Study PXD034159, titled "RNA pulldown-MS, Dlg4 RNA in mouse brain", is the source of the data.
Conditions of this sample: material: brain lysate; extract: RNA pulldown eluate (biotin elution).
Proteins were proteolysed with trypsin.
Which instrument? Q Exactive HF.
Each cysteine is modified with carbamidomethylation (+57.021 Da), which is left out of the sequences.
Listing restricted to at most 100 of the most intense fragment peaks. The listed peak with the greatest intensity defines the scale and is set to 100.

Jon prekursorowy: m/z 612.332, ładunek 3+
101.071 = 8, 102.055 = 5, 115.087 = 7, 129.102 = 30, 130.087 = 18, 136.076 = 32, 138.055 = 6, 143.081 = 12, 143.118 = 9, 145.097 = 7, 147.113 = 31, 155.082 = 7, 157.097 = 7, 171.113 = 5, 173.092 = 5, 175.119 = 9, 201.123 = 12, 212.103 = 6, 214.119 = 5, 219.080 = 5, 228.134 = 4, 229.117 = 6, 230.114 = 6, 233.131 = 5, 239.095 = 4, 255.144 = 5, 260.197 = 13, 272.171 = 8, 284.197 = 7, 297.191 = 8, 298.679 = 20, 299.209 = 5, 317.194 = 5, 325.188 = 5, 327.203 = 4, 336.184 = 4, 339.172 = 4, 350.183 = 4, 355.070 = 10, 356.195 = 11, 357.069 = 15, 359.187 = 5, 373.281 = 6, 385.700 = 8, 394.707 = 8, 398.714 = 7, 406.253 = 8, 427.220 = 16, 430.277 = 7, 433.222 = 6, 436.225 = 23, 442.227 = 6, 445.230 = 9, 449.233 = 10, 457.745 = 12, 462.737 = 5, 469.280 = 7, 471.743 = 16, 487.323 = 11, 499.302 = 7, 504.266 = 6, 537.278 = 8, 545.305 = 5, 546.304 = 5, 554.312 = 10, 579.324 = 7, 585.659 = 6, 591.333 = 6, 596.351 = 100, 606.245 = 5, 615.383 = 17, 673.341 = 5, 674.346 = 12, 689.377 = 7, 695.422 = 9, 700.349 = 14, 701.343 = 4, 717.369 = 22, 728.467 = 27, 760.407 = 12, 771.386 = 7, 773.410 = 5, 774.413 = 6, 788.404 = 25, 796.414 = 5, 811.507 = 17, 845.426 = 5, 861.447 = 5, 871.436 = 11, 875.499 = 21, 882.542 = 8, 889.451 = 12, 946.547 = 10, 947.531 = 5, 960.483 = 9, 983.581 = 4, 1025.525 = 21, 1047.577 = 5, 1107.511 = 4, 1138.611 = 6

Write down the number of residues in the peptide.
Peptide length = 16 residues.

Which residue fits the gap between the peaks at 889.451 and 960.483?
Observed 71.032, residue mass 71.037, matched to alanine (A).

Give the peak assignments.
y1 at 147.113, y2 at 260.197, y3 at 373.281, y4 at 487.323, y5 at 615.383, y6 at 728.467, y7 at 875.499, y8 at 946.547, y9 at 1047.577, b6 at 717.369, b6++ at 359.187, b7 at 788.404, b7++ at 394.707, b8 at 889.451, b8++ at 445.230, b9 at 960.483, y1-H2O at 129.102, y1-NH3 at 130.087, y7-CH4SO at 811.507, y8-CH4SO at 882.542, y9-CH4SO at 983.581, b4-NH3 at 436.225, b5-NH3 at 537.278, b6-NH3 at 700.349, b6-H2O++ at 350.183, b7-NH3 at 771.386, b7-H2O++ at 385.700, b8-H2O at 871.436, b9-H2O++ at 471.743, a1 at 101.071, a6 at 689.377, a7 at 760.407, internal LQN at 356.195, internal LQNL at 469.280, Imm-Y at 136.076

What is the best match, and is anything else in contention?
1) QARPTYATAM(+15.99)LQNLLK 99%
Further peaks fit a co-eluting peptide: AASPAKPSSLDLVPNLPR, 3+, precursor 611.68. Ions: b2 at 143.081, y1 at 175.119, b3 at 230.114, y2 at 272.171, y4 at 499.302, y5 at 596.351, y6 at 695.422, b11 at 1025.525, b12 at 1138.611